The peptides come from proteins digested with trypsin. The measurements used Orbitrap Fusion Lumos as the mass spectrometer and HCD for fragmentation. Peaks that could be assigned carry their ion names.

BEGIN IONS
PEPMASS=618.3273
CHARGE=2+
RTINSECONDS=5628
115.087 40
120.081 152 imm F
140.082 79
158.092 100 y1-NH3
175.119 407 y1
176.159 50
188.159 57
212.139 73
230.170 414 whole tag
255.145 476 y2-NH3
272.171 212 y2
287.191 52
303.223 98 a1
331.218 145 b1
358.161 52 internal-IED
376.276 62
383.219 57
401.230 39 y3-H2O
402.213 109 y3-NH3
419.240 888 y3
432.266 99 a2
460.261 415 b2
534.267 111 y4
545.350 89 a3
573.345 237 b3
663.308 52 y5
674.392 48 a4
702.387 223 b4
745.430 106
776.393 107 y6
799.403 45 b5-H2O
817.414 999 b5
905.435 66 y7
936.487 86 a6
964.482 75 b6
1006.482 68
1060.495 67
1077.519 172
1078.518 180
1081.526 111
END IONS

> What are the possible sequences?
[TMT6plex]-TEIEDFPR
Estimated confidence: 99%

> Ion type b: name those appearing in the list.
b1, b2, b3, b4, b5 and b6.